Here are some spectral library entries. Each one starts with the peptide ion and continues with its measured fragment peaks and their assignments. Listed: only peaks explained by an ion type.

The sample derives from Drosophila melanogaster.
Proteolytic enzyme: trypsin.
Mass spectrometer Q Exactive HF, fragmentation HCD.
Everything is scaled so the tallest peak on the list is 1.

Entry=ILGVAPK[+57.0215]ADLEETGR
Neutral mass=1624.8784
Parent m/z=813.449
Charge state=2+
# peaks
1172.592(1.00) <y10>
586.799(0.66) <y10^2>
1243.634(0.48) <y11>
227.176(0.36) <b2>
284.197(0.35) <b3>
199.181(0.33) <a2>
622.319(0.26) <y11^2>
890.424(0.21) <y8>
341.218(0.20) <int(LGVA)>
700.368(0.19) <y13^2>
355.273(0.18) <a4>
1399.717(0.18) <y13>
704.357(0.15) <y6>
756.905(0.14) <y14^2>
270.181(0.10) <int(LGV)>
1075.537(0.09) <y9>
819.386(0.08) <y7>
228.134(0.08) <int(GVA)>
333.188(0.08) <y3>
538.276(0.08) <y9^2>
283.175(0.07) <int(PK[+57.0215])>
383.266(0.07) <b4>
426.308(0.06) <a5>
454.300(0.03) <b5>
462.229(0.03) <y4>
END
Match confidence: probable, 90%